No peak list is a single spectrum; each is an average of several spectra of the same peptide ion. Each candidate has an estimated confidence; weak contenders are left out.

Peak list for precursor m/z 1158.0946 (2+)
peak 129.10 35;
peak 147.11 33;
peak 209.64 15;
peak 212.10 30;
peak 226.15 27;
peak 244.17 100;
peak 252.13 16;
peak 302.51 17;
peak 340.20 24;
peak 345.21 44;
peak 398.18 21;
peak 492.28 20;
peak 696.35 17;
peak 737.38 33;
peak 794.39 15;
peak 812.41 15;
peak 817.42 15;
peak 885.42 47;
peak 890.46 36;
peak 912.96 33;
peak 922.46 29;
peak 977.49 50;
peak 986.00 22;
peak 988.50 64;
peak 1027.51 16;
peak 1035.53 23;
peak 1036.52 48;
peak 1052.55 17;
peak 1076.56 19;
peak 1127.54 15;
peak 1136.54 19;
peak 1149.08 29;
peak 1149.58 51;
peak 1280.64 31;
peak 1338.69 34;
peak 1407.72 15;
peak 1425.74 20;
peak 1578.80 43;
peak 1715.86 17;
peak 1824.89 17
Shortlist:
#1 PNKPYHGQIGFVSPTAEFTPK [firm]
Molecular formula: C108H159N27O30 | Monoisotopic mass: 2314.1746 Da | Explained intensity: 84% | Bonds covered: 15 of 20 | Order not shown by the fragments: P1-N2, P4-Y5, G10-F11, P14-T15, A16-E17
Fragment matches: 244.17 is y2+; 988.50 is y18++; 1149.58 is precursor-NH3++; 977.49 is y9+; 1036.52 is b19++; 345.21 is y3+; 1578.80 is y15+; 890.46 is y8+; 129.10 is y1-H2O+; 1338.69 is b12+; 737.38 is b6+; 147.11 is y1+; 1280.64 is y12+; 212.10 is b2+; 922.46 is b8+; 1149.08 is precursor-H2O++; 226.15 is y2-H2O+; 340.20 is b3+; 1035.53 is b9+; 986.00 is b18++; 398.18 is int PYH; 1425.74 is b13+; 492.28 is y4+; 1076.56 is y10+; 696.35 is int PYHGQI; 1052.55 is y19++; 1715.86 is y16+; 1027.51 is b19-H2O++; 812.41 is b15++; 1407.72 is b13-H2O+; 794.39 is b7+

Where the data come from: The biological source of the sample is Escherichia coli. Fragmentation technique: HCD.